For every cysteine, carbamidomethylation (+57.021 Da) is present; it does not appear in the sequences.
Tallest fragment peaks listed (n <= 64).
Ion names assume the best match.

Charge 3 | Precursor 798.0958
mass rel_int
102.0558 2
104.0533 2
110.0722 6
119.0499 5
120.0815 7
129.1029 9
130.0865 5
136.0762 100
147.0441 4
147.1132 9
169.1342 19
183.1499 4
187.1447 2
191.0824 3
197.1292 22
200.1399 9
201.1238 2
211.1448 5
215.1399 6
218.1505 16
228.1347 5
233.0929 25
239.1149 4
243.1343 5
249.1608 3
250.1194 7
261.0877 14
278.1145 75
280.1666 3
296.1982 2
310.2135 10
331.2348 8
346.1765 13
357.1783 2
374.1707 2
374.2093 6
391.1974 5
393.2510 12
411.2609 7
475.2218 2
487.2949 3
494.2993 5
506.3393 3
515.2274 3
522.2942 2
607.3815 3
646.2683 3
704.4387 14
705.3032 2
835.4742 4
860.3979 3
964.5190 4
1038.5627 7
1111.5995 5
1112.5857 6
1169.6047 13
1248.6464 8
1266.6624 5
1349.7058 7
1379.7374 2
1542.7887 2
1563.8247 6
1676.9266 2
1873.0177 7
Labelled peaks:
m/z 147.1132: y1 +K
m/z 218.1505: y2 +A
m/z 331.2348: y3 +L
m/z 494.2993: y4 +Y
m/z 607.3815: y5 +L
m/z 704.4387: y6 +P
m/z 835.4742: y7 +M
m/z 964.5190: y8 +E
m/z 1111.5995: y9 +F
m/z 1248.6464: y10 +H
m/z 1349.7058: y11 +T
m/z 1563.8247: y13 +TI
m/z 1676.9266: y14 +I
m/z 1873.0177: y16 +PV
m/z 278.1145: b2 +YN
m/z 391.1974: b3 +I
m/z 129.1029: y1-H2O
m/z 130.0865: y1-NH3
m/z 200.1399: y2-H2O
m/z 201.1238: y2-NH3
m/z 261.0877: b2-NH3
m/z 374.1707: b3-NH3
m/z 250.1194: a2
m/z 169.1342: internal PV-CO
m/z 183.1499: internal PL-CO
m/z 187.1447: internal IT-CO
m/z 197.1292: internal PV
m/z 211.1448: internal PL
m/z 215.1399: internal IT
m/z 228.1347: internal NI
m/z 239.1149: internal TH
m/z 243.1343: internal IE
m/z 310.2135: internal PVI
m/z 357.1783: internal NIE
m/z 374.2093: internal PLY
m/z 411.2609: internal PVIT
m/z 487.2949: internal PLYL
m/z 515.2274: internal THFE
m/z 102.0558: imm E
m/z 104.0533: imm M
m/z 110.0722: imm H
m/z 120.0815: imm F
m/z 136.0762: imm Y
Putative peptide: YNIEPVITITHFEMPLYLAK
Confidence in the match: 99%
Modified residues: none | Formula: C114H174N24O30S | Theoretical neutral mass: 2391.2548 Da | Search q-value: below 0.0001 | Measured neutral mass: 2391.266 Da | Order not fixed by the main ion series: Y1-N2, P5-V6, T8-I9

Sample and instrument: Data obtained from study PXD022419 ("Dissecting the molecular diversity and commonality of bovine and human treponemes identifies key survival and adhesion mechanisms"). The sample: material: cell pellet. Protease for the digest: trypsin. Measured on Q Exactive.